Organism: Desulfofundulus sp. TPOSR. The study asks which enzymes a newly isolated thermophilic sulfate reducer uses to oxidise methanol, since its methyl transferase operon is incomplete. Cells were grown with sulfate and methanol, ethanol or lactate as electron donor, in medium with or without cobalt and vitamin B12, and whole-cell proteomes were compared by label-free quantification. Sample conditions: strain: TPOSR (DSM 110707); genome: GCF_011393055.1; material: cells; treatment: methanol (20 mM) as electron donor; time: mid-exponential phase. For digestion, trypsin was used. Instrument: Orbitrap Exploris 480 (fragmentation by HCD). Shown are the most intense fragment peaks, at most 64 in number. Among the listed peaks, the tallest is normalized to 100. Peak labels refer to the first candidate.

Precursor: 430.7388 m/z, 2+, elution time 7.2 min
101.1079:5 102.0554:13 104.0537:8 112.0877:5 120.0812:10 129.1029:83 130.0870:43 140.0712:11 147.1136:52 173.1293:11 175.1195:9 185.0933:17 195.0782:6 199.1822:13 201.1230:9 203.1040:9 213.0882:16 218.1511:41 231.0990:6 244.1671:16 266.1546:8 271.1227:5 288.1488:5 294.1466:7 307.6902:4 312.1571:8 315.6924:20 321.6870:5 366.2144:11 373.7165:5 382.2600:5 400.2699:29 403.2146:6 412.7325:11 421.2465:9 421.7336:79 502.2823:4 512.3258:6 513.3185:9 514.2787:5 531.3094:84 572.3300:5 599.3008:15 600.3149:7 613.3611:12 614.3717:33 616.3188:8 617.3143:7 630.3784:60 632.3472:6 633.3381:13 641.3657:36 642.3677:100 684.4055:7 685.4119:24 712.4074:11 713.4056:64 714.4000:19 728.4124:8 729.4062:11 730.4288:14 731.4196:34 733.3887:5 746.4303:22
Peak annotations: y1 (147.1136); y2 (244.1671); y3 (400.2699); y4 (531.3094); y4²⁺ (266.1546); y5 (630.3784); y5²⁺ (315.6924); y6 (731.4196); y6²⁺ (366.2144); b2 (231.0990); b5 (617.3143); y1-H2O (129.1029); y1-NH3 (130.0870); y3-H2O (382.2600); y4-NH3 (514.2787); y6-H2O (713.4056); y6-NH3 (714.4000); b2-H2O (213.0882); b3-H2O (312.1571); b5-H2O (599.3008); a1 (102.0554); a2 (203.1040); p-H2O²⁺ (421.7336); int(TV-CO) (173.1293); int(TV) (201.1230); int(MR) (288.1488); immonium K (101.1079); immonium M (104.0537); immonium R-NH3 (112.0877)
Candidates:
1. ETVMRPK (prob. 99%)
PTMs: none
Chemical formula: C36H65N11O11S
Theoretical neutral mass: 859.4586 Da
Explained intensity: 59%
Bond coverage: 6 of 6
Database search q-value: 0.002
Protein: Uncharacterized protein (SAMN02745219_03440, A0A1M6MHQ3)
Location: 233-239
Precursor neutral mass: 859.463 Da
Residues the ladder does not order: none